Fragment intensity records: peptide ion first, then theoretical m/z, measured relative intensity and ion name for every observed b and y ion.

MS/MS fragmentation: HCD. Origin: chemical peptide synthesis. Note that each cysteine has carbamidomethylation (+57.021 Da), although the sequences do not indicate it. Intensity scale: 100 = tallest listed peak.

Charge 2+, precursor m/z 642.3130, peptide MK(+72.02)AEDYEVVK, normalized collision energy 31
147.113	41	y1
246.181	23	y2
319.181	1	y5++
332.164	52	b2
345.250	14	y3
403.201	16	b3
470.192	4	b7++
474.292	8	y4
532.244	4	b4
569.260	2	b9++
576.793	10	y9++
637.356	24	y5
647.271	5	b5
752.383	11	y6
881.425	31	y7
939.376	6	b7
952.462	100	y8
1038.445	1	b8
1137.513	3	b9
1152.578	17	y9

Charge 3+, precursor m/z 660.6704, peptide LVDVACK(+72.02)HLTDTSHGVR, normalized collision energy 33
175.119	34	y1
213.160	49	b2
328.187	57	b3
331.209	17	y3
427.255	5	b4
468.268	9	y4
555.300	17	y5
561.786	24	y10++
656.347	55	y6
661.844	29	y11++
771.374	24	y7
872.422	94	y8
985.506	67	y9
1122.565	100	y10
1322.681	17	y11

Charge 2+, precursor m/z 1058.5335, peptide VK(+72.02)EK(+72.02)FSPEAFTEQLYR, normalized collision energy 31
175.119	33	y1
300.192	53	b2
338.182	19	y2
429.234	88	b3
451.266	12	y3
579.325	17	y4
627.312	8	y10++
629.350	41	b4
654.330	10	b10++
708.367	11	y5
776.419	28	b5
809.415	29	y6
956.484	8	y7
1027.521	14	y8
1253.616	45	y10
1340.648	100	y11
1487.717	43	y12
1537.742	1	b12
1687.833	13	y13
1816.875	8	y14

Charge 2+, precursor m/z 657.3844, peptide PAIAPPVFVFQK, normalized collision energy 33
147.113	6	y1
169.097	89	b2
275.171	3	y2
282.181	54	b3
353.218	18	b4
422.240	11	y3
432.753	4	y7++
450.271	3	b5
481.279	19	y8++
521.308	8	y4
646.392	2	b7
668.377	12	y5
767.445	2	y6
793.461	3	b8
864.498	20	y7
892.529	1	b9
961.551	100	y8
1032.588	23	y9
1039.598	1	b10
1145.672	7	y10
1216.709	6	y11

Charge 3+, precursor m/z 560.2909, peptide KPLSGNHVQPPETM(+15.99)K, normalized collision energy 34
147.113	13	y1
226.155	15	b2
294.148	13	y2
359.676	29	y6++
367.701	49	b7++
395.196	14	y3
481.264	33	b9++
529.791	14	b10++
597.336	15	b6
621.291	17	y5
718.344	100	y6
734.394	50	b7
775.885	16	y14++
961.521	17	b9

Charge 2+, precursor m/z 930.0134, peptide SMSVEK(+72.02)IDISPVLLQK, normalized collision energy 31
147.113	31	y1
219.080	58	b2
275.171	15	y2
306.112	34	b3
388.255	26	y3
405.180	39	b4
501.340	41	y4
534.223	21	b5
600.408	12	y5
697.461	81	y6
734.339	7	b6
784.493	64	y7
847.423	5	b7
897.577	21	y8
962.450	3	b8
1012.604	94	y9
1125.688	100	y10
1162.566	3	b10
1259.619	3	b11
1325.804	6	y11
1454.846	48	y12
1553.915	17	y13

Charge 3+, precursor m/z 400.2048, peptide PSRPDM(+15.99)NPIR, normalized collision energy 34
175.119	100	y1
185.092	10	b2
193.132	31	y3++
277.140	69	b5++
288.203	30	y2
341.193	19	b3
385.256	91	y3
407.679	9	b7++
499.299	23	y4
551.277	29	y9++
553.273	40	b5
700.308	8	b6
858.414	9	y7

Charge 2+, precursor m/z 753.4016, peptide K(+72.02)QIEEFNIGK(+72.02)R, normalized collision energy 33
175.119	41	y1
329.182	60	b2
375.235	6	y2
432.257	21	y3
442.266	18	b3
545.341	6	y4
571.309	4	b4
659.383	13	y5
666.346	14	b10++
700.351	2	b5
806.452	22	y6
935.495	35	y7
1064.537	68	y8
1177.621	100	y9
1305.680	15	y10

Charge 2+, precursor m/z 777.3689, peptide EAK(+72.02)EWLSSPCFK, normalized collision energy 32
147.113	47	y1
294.181	3	y2
401.203	100	b3
512.750	12	y8++
550.767	3	b9++
551.265	5	y4
630.782	15	b10++
716.325	19	b5
829.409	9	b6
838.413	2	y7
1003.473	4	b8
1024.492	7	y8

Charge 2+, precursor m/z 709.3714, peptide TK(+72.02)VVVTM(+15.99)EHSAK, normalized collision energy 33
147.113	4	y1
218.150	2	y2
302.171	100	b2
305.182	6	y3
401.239	54	b3
424.233	2	b7++
442.241	13	y4
459.721	1	y8++
500.308	13	b4
509.255	1	y9++
571.283	4	y5
599.376	2	b5
658.848	2	y11++
718.319	6	y6
819.367	23	y7
918.435	27	y8
1017.503	46	y9
1116.572	45	y10

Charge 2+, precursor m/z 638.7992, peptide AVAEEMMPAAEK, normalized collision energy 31
147.113	100	y1
171.113	57	b2
242.150	31	b3
276.155	25	y2
347.193	7	y3
371.193	18	b4
418.230	4	y4
453.707	2	y8++
515.282	62	y5
646.323	19	y6
762.316	5	b7
777.363	22	y7
906.406	13	y8
1001.443	2	b10
1035.448	10	y9
1106.486	17	y10

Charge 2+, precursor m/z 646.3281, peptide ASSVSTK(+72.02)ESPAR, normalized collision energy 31
159.076	11	b2
175.119	32	y1
246.108	15	b3
343.209	23	y3
345.177	3	b4
380.203	3	y6++
430.241	23	y4
430.727	6	y7++
432.209	3	b5
523.777	2	y9++
533.257	2	b6
559.272	28	b11++
559.283	28	y5
567.293	3	y10++
759.400	28	y6
860.447	23	y7
947.479	100	y8
1046.548	9	y9
1133.580	6	y10
1220.612	1	y11